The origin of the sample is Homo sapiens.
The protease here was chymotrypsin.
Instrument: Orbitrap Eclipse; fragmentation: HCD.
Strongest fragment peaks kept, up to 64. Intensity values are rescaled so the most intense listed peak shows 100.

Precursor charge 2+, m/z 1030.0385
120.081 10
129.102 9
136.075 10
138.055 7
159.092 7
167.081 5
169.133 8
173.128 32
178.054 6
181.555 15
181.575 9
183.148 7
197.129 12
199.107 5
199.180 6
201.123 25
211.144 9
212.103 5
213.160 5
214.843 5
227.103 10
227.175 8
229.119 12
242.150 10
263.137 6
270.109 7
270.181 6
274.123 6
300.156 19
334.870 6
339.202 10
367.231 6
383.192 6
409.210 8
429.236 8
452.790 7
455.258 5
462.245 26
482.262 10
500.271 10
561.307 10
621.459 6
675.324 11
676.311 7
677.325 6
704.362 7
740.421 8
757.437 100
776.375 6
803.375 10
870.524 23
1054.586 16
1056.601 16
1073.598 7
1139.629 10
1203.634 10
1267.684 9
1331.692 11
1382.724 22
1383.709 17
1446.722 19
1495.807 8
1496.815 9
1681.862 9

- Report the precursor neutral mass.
  From (m/z − 1.00728) × 2 we get 2058.062 Da.

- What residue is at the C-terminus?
  Tryptophan (W)

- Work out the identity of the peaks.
  462.25 y3, 561.31 y4, 757.44 y6, 870.52 y7, 1056.60 y8, 1203.63 y9, 1331.69 y10, 1446.72 y11, 201.12 b2, 429.24 b4, 500.27 b5, 1139.63 y9-CH4SO, 1382.72 y11-CH4SO, 1495.81 y12-CH4SO, 1681.86 y14-CH4SO, 482.26 b5-H2O, 173.13 a2, 169.13 int(PV-CO), 183.15 int(LP-CO), 197.13 int(PV), 211.14 int(LP), 213.16 int(VL), 229.12 int(LD), 300.16 int(LDA), 159.09 immonium W, 1496.82 y12-CH4SO iso1

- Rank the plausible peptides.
  TVLDAIDQM[Oxidation]WLPVVRTW [99%]